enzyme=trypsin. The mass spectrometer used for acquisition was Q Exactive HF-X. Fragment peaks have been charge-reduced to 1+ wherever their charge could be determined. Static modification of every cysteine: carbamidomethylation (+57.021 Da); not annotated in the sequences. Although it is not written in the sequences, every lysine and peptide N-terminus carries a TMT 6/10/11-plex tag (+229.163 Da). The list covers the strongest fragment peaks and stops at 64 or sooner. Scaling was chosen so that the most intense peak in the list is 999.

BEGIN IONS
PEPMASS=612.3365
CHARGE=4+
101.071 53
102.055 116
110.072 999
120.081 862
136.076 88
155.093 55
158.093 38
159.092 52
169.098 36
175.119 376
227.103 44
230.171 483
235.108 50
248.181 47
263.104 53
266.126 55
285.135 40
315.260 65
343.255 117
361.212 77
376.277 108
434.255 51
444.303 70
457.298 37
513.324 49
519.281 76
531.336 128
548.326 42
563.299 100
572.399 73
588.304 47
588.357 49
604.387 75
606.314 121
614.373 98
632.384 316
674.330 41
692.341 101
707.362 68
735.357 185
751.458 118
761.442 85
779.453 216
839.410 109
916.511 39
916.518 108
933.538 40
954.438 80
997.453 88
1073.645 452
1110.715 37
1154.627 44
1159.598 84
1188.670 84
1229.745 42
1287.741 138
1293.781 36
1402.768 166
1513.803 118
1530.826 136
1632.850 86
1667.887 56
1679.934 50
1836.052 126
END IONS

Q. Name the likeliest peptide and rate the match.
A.
- ITSTFHQDVDGWKAVQR (99%)

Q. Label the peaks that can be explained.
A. y1 (175.119); y7 (1073.645); y8 (1188.670); y9 (1287.741); y10 (1402.768); y11 (1530.826); y12 (1667.887); b1 (343.255); b2 (444.303); b3 (531.336); b4 (632.384); b5 (779.453); b6 (916.511); b8 (1159.598); y1-NH3 (158.093); y11-NH3 (1513.803); b3-H2O (513.324); b4-H2O (614.373); b5-H2O (761.442); a1 (315.260); a4 (604.387); a5 (751.458); int HQ (266.126); int FH (285.135); immonium Q (101.071); immonium H (110.072); immonium F (120.081); immonium W (159.092); intact tag (230.171)

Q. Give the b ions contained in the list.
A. b1, b2, b3, b4, b5, b6 and b8.

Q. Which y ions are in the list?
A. y1, y7, y8, y9, y10, y11 and y12.

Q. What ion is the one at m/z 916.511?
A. The identity of the m/z 916.511 peak is b6: the first 6 residues (ITSTFH), charge 1+.

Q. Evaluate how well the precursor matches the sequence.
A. The computed m/z is 612.3365; the error is therefore -0.1 ppm.